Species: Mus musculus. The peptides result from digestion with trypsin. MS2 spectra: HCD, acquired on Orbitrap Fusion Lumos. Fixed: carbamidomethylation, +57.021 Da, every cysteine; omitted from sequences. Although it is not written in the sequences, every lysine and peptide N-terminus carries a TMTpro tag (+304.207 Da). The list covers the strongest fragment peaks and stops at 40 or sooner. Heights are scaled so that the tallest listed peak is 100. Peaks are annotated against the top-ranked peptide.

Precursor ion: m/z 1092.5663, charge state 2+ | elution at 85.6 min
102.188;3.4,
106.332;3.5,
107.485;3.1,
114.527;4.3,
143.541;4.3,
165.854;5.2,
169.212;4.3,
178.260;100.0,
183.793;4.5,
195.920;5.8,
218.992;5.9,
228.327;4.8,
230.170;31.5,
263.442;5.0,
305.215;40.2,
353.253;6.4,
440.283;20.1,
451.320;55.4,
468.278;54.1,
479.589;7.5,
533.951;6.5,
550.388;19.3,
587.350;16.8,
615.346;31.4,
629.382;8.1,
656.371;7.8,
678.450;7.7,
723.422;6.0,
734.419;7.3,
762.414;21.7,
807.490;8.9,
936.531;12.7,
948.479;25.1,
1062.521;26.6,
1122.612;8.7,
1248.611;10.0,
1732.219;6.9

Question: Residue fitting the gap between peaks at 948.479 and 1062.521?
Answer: The interval measures 114.042 and matches asparagine (N), residue mass 114.043.

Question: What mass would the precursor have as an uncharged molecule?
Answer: Computed: 2183.118 Da. Method: (m/z − 1.00728) × 2.

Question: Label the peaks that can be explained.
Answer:
- 451.320: y1
- 550.388: y2
- 678.450: y3
- 807.490: y4
- 936.531: y5
- 1122.612: y6
- 468.278: b1
- 615.346: b2
- 762.414: b3
- 948.479: b5
- 1062.521: b6
- 1248.611: b7
- 440.283: a1
- 587.350: a2
- 734.419: a3
- 305.215: intact tag

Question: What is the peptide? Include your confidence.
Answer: YFFGENWEEQVK (prob. 99%)

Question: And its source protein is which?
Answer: Heme oxygenase 2 (Hmox2, O70252), residues 114 to 125.

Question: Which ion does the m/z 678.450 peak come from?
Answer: At m/z 678.450 the ion is y3, which denotes the last 3 residues (QVK), charge 1+.

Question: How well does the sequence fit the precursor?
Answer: Taking 1092.5665 as the calculated m/z, the error equals -0.2 ppm.